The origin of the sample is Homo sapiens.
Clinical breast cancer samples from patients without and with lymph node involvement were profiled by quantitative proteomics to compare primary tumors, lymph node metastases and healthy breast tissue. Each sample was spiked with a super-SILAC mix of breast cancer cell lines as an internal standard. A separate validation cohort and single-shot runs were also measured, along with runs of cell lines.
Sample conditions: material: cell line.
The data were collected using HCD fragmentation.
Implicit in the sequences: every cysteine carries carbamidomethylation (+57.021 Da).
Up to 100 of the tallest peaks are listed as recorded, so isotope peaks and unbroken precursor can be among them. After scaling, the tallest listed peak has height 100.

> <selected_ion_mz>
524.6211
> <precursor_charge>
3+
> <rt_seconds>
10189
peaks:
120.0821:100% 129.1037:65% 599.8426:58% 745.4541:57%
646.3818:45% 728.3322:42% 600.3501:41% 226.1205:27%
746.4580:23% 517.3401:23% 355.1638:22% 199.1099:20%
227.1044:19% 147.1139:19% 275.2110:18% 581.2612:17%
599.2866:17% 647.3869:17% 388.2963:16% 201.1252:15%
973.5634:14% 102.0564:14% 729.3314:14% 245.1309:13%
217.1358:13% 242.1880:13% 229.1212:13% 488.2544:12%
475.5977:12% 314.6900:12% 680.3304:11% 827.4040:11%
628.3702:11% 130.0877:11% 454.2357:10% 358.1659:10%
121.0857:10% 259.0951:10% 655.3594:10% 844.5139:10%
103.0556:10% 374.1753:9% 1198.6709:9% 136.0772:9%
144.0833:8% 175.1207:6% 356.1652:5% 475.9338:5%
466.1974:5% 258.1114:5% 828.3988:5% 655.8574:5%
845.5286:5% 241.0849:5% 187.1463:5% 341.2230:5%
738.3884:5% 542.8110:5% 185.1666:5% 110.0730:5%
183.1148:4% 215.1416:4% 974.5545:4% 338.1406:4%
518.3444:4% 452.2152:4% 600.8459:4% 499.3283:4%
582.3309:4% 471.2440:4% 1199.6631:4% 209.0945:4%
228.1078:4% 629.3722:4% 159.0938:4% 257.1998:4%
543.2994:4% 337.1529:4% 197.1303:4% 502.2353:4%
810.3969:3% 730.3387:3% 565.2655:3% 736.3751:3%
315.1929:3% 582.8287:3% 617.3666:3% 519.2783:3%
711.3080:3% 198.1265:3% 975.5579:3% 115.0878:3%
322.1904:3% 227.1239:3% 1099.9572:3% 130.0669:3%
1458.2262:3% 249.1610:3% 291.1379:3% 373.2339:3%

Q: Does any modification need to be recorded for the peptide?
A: None to report.

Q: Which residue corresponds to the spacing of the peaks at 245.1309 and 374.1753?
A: The observed gap, 129.0444, agrees with the residue mass of glutamate (E), 129.0426.

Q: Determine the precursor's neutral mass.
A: 1570.841 Da = 3 × (m/z − 1.00728).

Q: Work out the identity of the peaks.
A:
y1+ +K	147.1139
y2+ +K	275.2110
y3+ +L	388.2963
y4+ +E	517.3401
y5+ +E	646.3818
y6+ +V	745.4541
y6++	373.2339
y7+ +V	844.5139
y8+ +E	973.5634
y10+ +PQ	1198.6709
y10++	599.8426
y12+++ +PE	475.5977
b2+ +FP	245.1309
b3+ +E	374.1753
b5+ +PQ	599.2866
b6+ +E	728.3322
b7+ +V	827.4040
y1-H2O+	129.1037
y1-NH3+	130.0877
y2-H2O+	257.1998
y4-H2O+	499.3283
y5-H2O+	628.3702
y5-H2O++	314.6900
y11-H2O++	655.3594
b6-NH3+	711.3080
a2+	217.1358
internal PQ-CO	198.1265
internal PE-CO	199.1099
internal EV-CO	201.1252
internal PE-H2O	209.0945
internal PQ	226.1205
internal PE	227.1044
internal EV	229.1212
internal EE-H2O	241.0849
internal LK	242.1880
internal QE	258.1114
internal EE	259.0951
internal EPQ-H2O	337.1529
internal EPQ	355.1638
internal VEE	358.1659
internal PEPQ	452.2152
internal PQEV	454.2357
internal PEPQE	581.2612
internal PEPQEV	680.3304
immonium E	102.0564
immonium F	120.0821
immonium F M+1	121.0857
internal PQ M+1	227.1239
internal PE M+1	228.1078
y5-H2O++ M+1	315.1929
internal EPQ M+1	356.1652
y12+++ M+1	475.9338
y4+ M+1	518.3444
y5-H2O+ M+1	629.3722
y5+ M+1	647.3869
y11-H2O++ M+1	655.8574
b6+ M+1	729.3314
b6+ M+2	730.3387
y6+ M+1	746.4580

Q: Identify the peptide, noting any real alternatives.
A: FPEPQEVVEELKK
Chance of being right: 0.90
Could also be: -